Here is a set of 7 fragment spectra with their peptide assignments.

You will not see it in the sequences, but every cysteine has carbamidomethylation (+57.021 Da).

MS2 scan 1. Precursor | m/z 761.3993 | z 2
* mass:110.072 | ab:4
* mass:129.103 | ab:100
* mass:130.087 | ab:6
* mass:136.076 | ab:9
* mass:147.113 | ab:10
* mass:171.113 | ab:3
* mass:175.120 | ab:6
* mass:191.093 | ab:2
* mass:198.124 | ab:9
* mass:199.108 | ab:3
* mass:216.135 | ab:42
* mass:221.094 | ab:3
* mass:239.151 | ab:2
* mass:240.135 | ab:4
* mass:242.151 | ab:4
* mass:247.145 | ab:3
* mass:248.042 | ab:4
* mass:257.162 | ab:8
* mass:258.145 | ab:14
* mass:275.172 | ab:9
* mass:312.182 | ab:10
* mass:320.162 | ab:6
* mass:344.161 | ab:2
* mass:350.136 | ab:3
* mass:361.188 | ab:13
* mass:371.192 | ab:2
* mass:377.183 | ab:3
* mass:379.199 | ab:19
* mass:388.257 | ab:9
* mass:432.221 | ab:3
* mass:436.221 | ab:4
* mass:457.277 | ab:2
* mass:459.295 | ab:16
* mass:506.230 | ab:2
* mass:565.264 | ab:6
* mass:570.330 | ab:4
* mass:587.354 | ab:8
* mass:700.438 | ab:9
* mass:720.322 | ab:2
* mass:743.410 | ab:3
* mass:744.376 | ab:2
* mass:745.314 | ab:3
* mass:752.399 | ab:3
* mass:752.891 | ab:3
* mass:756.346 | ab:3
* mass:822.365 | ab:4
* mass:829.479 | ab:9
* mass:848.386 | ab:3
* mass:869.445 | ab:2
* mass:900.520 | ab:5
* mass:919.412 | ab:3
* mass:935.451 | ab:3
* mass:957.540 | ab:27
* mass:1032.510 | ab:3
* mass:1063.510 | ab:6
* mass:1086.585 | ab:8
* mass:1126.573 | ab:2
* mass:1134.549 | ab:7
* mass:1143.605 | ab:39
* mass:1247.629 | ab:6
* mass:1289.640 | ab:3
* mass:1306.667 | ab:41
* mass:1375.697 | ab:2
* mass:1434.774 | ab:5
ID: SKYGEGAELQALQK [99%]
Mods: none
Mass error: +0.4 ppm
Source protein: Neutral metalloproteinase (prtS, A0ABY3Z6J2)
Measured neutral mass: 1520.784 Da
Ions assigned: 129.103 -> y1-H2O+ | 216.135 -> b2+ | 1306.667 -> y12+ | 1143.605 -> y11+ | 957.540 -> y9+ | 379.199 -> b3+ | 459.295 -> y4+ | 258.145 -> y2-NH3+ | 361.188 -> b3-H2O+ | 147.113 -> y1+ | 700.438 -> y6+ | 275.172 -> y2+ | 829.479 -> y7+ | 388.257 -> y3+ | 198.124 -> b2-H2O+ | 136.076 -> imm Y | 257.162 -> y2-H2O+ | 1086.585 -> y10+ | 587.354 -> y5+ | 1134.549 -> b11+ | 1247.629 -> b12+ | 1063.510 -> b10+ | 565.264 -> b5+ | 130.087 -> y1-NH3+ | 1434.774 -> y13+ | 900.520 -> y8+ | 242.151 -> internal LQ | 822.365 -> b8+ | 436.221 -> b4+ | 570.330 -> y5-NH3+ | 199.108 -> b2-NH3+ | 350.136 -> internal YGE | 752.891 -> precursor-NH3++ | 1289.640 -> y12-NH3+ | 752.399 -> precursor-H2O++ | 935.451 -> b9+ | 221.094 -> internal YG | 1126.573 -> y11-NH3+ | 371.192 -> internal ELQ | 1375.697 -> b13+

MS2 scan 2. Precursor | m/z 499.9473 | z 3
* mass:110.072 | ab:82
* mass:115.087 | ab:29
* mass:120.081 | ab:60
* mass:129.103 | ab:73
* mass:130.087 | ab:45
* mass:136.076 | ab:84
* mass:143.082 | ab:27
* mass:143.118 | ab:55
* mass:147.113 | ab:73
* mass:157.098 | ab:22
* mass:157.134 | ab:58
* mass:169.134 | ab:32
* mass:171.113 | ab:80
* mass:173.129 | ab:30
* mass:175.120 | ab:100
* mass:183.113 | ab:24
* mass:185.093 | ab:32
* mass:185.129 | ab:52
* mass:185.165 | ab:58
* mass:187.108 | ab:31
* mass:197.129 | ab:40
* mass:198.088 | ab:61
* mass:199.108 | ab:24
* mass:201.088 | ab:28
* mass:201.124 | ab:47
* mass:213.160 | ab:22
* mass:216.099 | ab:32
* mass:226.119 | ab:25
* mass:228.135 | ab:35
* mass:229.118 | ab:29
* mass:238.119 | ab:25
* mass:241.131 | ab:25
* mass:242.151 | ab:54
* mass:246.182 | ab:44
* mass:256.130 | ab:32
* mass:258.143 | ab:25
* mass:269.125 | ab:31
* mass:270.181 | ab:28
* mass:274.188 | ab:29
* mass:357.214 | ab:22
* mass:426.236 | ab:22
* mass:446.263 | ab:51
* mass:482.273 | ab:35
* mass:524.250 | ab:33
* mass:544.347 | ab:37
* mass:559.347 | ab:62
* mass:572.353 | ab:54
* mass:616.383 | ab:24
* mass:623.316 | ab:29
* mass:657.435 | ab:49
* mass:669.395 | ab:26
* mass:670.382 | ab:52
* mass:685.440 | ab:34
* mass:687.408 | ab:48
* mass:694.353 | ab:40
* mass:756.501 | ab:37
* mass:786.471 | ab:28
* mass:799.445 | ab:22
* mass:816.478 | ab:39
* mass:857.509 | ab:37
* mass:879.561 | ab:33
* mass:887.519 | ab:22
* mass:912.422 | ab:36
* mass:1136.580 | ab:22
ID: GGTAPSAVAVQLAEVK [99%]
Mods: none
Mass error: +0.1 ppm
Source protein: Argininosuccinate lyase (argH, A0ABY3ZA43)
Measured neutral mass: 1496.820 Da
Ions assigned: 147.113 -> y1+ | 129.103 -> y1-H2O+ | 559.347 -> y5+ | 198.088 -> b3-H2O+ | 242.151 -> internal AVA | 670.382 -> y6-NH3+ | 446.263 -> y4+ | 687.408 -> y6+ | 130.087 -> y1-NH3+ | 246.182 -> y2+ | 694.353 -> b9-H2O+ | 857.509 -> y8+ | 524.250 -> b7-H2O+ | 256.130 -> internal APS | 216.099 -> b3+ | 269.125 -> b4-H2O+ | 623.316 -> b8-H2O+ | 270.181 -> internal VAV | 786.471 -> y7+ | 669.395 -> y6-H2O+ | 258.143 -> internal SAV | 238.119 -> internal APS-H2O | 357.214 -> y3-H2O+ | 426.236 -> internal PSAVA

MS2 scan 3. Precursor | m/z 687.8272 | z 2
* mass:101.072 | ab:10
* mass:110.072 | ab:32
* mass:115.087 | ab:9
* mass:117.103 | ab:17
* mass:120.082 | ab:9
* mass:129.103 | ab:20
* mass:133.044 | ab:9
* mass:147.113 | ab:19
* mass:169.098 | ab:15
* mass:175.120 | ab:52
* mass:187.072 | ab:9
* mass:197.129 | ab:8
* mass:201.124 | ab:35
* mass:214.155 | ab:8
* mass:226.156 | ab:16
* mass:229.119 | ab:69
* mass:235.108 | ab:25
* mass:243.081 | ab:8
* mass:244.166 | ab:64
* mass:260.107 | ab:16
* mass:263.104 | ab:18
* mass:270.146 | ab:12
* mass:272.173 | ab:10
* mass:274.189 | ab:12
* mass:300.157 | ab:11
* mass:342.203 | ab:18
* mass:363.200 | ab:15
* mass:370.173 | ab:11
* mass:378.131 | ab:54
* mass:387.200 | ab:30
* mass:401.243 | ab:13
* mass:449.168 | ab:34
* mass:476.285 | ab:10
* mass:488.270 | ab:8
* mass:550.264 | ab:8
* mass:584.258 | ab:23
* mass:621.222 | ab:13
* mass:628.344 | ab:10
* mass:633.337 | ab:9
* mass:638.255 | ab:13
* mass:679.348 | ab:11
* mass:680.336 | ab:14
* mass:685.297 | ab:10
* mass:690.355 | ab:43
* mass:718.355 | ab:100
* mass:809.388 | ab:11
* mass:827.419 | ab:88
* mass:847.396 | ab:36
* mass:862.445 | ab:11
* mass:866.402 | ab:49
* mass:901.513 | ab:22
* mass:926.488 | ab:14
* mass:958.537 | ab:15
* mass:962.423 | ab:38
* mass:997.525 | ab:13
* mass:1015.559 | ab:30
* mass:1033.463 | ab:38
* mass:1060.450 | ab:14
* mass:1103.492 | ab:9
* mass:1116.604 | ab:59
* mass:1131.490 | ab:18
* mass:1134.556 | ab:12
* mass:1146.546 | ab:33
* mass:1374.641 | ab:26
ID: DFDAVHGGFGGAPK [99%]
Mods: none
Mass error: +2.5 ppm
Source protein: Spermatogenesis-associated protein 20-like TRX domain-containing protein (SRIMR7_14525, A0ABY3Z4G8)
Measured neutral mass: 1373.640 Da
Ions assigned: 827.419 -> y9+ | 244.166 -> y2+ | 378.131 -> b3+ | 690.355 -> y8+ | 449.168 -> b4+ | 110.072 -> imm H | 1374.641 -> precursor+ | 235.108 -> a2+ | 129.103 -> y1-H2O+ | 147.113 -> y1+ | 263.104 -> b2+ | 1131.490 -> b12+ | 226.156 -> y2-H2O+ | 1060.450 -> b11+ | 926.488 -> y10+ | 997.525 -> y11+ | 685.297 -> b6+ | 1103.492 -> a12+ | 120.082 -> imm F | 633.337 -> y7+

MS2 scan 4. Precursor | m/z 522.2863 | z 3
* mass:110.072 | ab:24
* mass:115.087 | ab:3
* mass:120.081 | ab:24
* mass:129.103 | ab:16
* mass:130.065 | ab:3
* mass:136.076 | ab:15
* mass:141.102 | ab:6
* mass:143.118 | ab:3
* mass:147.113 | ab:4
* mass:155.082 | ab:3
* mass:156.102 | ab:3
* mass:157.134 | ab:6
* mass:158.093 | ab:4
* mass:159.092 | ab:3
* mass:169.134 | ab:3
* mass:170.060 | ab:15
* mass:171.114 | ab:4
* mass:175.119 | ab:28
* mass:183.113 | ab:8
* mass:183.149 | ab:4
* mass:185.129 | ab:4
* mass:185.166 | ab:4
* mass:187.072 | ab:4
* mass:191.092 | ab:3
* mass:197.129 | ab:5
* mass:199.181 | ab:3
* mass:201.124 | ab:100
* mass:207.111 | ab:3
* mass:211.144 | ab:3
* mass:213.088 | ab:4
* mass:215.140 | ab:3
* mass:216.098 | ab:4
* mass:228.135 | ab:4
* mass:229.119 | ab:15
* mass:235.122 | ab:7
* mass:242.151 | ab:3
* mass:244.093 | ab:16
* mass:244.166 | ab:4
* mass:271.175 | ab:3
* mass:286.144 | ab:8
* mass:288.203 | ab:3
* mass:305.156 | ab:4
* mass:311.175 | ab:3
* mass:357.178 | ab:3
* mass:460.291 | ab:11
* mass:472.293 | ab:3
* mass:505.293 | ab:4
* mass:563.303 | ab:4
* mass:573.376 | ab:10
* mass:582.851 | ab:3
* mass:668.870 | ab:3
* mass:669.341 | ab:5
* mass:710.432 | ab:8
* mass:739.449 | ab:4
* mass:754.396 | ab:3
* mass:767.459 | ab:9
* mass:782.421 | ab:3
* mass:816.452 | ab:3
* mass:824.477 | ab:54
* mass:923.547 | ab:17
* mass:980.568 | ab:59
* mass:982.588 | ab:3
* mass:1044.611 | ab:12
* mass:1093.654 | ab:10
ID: DLGDALGVGGHLTALR [99%]
Mods: none
Mass error: +0.1 ppm
Source protein: tRNA pseudouridine synthase B (truB, A0ABY3YX29)
Measured neutral mass: 1563.837 Da
Ions assigned: 201.124 -> a2+ | 980.568 -> y10+ | 824.477 -> y8+ | 175.119 -> y1+ | 110.072 -> imm H | 923.547 -> y9+ | 244.093 -> internal GDA | 229.119 -> b2+ | 460.291 -> y4+ | 573.376 -> y5+ | 1093.654 -> y11+ | 767.459 -> y7+ | 710.432 -> y6+ | 286.144 -> b3+ | 157.134 -> internal AL-CO | 197.129 -> internal LT-H2O | 158.093 -> y1-NH3+ | 185.129 -> internal AL | 171.114 -> internal LG | 187.072 -> internal DA | 242.151 -> internal ALG | 668.870 -> y14++ | 271.175 -> y2-NH3+ | 357.178 -> internal LGDA | 288.203 -> y2+ | 143.118 -> internal LG-CO | 215.140 -> internal LT | 582.851 -> y12++

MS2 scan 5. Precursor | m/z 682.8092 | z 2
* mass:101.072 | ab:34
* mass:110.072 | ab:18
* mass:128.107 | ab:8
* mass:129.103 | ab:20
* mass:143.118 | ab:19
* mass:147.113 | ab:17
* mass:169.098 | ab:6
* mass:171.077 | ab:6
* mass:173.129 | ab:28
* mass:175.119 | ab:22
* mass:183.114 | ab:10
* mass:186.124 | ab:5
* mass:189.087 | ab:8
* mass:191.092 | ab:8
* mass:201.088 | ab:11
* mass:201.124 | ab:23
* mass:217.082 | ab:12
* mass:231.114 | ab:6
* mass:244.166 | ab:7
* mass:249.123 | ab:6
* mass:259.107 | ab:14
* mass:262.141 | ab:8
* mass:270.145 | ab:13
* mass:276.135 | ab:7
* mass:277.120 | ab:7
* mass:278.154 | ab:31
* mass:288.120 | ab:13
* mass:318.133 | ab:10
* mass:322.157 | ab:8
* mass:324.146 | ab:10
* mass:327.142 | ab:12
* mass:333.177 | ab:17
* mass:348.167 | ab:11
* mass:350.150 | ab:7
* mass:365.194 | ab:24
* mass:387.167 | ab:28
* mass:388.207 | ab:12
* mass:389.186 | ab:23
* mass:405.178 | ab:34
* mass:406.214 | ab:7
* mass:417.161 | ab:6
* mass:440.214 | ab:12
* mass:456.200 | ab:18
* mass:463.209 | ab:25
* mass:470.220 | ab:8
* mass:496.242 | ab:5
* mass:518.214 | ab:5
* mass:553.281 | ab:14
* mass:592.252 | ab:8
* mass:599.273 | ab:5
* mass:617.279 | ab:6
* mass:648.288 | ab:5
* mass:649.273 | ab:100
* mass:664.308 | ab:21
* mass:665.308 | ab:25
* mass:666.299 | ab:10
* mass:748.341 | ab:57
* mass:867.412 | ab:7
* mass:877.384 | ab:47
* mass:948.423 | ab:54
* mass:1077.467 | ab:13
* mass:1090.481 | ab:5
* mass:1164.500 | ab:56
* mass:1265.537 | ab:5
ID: VTSEAEVGEGCAR [99%]
Mods: only the fixed ones
Mass error: +0.0 ppm
Source protein: D-inositol 3-phosphate glycosyltransferase (mshA1, A0ABY3YWS4)
Measured neutral mass: 1363.604 Da
Ions assigned: 649.273 -> y6+ | 748.341 -> y7+ | 1164.500 -> y11+ | 948.423 -> y9+ | 877.384 -> y8+ | 173.129 -> a2+ | 463.209 -> y4+ | 201.124 -> b2+ | 175.119 -> y1+ | 270.145 -> b3-H2O+ | 1077.467 -> y10+ | 288.120 -> internal SEA | 217.082 -> internal SE | 201.088 -> internal EA | 183.114 -> b2-H2O+ | 592.252 -> y5+ | 189.087 -> internal TS | 417.161 -> internal SEAE | 171.077 -> internal TS-H2O | 617.279 -> b6+ | 1265.537 -> y12+ | 599.273 -> b6-H2O+

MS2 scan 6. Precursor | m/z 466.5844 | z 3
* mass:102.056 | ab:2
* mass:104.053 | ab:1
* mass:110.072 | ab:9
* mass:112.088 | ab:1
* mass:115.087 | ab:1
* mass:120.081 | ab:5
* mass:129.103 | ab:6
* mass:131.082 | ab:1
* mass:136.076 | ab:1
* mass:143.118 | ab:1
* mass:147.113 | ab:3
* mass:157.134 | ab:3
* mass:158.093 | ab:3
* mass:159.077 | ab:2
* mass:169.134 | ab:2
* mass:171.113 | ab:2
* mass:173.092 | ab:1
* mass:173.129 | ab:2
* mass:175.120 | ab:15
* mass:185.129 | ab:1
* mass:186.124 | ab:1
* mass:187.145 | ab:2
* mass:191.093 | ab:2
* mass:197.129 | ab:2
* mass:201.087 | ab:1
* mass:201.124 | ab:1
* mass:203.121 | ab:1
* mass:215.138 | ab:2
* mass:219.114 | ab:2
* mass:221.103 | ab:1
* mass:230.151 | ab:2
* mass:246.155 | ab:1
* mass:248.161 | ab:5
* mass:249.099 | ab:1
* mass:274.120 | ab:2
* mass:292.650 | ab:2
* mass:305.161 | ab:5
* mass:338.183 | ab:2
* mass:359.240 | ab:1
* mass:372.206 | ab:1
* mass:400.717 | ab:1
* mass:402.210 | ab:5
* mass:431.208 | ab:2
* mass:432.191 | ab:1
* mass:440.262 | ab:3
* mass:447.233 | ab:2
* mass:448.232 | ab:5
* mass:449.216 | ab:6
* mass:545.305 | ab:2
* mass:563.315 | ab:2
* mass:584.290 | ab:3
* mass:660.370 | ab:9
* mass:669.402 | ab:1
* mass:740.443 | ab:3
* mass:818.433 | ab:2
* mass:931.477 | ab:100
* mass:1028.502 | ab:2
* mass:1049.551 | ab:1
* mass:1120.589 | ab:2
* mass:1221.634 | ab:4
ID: ALGKPADAEDAIAR [90%]
Mods: none
Mass error: +0.2 ppm
Source protein: Nucleoside triphosphate pyrophosphatase (maf, A0ABY3Z020)
Measured neutral mass: 1396.731 Da
Ions assigned: 175.120 -> y1+ | 157.134 -> a2+ | 158.093 -> y1-NH3+ | 545.305 -> y5+ | 102.056 -> imm E | 1028.502 -> y10+ | 112.088 -> imm R-NH3 | 185.129 -> b2+ | 246.155 -> y2+ | 359.240 -> y3+

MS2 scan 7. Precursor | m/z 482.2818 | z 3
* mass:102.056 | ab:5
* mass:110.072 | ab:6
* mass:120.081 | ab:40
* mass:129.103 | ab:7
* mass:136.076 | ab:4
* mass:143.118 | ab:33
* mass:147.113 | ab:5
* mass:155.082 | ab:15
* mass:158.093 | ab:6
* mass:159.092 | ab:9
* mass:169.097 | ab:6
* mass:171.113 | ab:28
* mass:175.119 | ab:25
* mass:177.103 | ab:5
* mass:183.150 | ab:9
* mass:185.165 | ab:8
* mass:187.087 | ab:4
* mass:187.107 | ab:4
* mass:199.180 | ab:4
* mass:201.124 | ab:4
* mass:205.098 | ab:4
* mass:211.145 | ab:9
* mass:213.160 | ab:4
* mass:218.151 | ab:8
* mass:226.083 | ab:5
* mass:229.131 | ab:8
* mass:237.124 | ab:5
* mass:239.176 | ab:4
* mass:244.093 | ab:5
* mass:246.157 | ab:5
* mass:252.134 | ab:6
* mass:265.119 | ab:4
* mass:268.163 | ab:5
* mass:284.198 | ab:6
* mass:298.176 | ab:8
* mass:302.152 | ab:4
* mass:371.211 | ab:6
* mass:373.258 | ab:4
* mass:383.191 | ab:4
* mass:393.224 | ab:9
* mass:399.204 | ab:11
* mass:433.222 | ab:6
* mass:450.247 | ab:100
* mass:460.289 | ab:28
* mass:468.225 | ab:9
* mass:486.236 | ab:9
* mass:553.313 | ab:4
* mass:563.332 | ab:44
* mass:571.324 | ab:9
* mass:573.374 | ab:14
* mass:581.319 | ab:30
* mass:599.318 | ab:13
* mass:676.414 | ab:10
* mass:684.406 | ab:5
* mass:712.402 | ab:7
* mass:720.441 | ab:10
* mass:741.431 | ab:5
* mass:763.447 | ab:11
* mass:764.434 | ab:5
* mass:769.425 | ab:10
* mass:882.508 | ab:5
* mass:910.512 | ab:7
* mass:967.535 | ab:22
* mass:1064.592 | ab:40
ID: GLLPPGFSLIGFAR [99%]
Mods: none
Mass error: -0.2 ppm
Source protein: Glucose-6-phosphate 1-dehydrogenase (zwf, A0ABY3ZA83)
Measured neutral mass: 1443.824 Da
Ions assigned: 450.247 -> y4+ | 563.332 -> y5+ | 1064.592 -> y10+ | 120.081 -> imm F | 143.118 -> a2+ | 581.319 -> y11++ | 460.289 -> b5-H2O+ | 171.113 -> b2+ | 175.119 -> y1+ | 967.535 -> y9+ | 155.082 -> internal PG | 599.318 -> internal PPGFSL | 399.204 -> internal PPGF | 763.447 -> y7+ | 676.414 -> y6+ | 769.425 -> b8+ | 486.236 -> internal PPGFS | 393.224 -> y3+ | 211.145 -> internal LP | 183.150 -> internal LP-CO | 229.131 -> y2-NH3+ | 910.512 -> y8+ | 284.198 -> b3+ | 252.134 -> internal PPG | 433.222 -> y4-NH3+ | 158.093 -> y1-NH3+ | 246.157 -> y2+ | 882.508 -> b9+ | 177.103 -> internal GF-CO | 741.431 -> a8+ | 201.124 -> internal SL | 205.098 -> internal GF | 302.152 -> internal PGF

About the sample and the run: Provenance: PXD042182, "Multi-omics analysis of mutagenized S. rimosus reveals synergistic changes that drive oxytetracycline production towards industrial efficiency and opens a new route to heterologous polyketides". The biological material was derived from Streptomyces rimosus subsp. rimosus. Proteins were digested with trypsin. Source instrument: Q Exactive HF. Note that fragments of known charge are reported as if singly charged.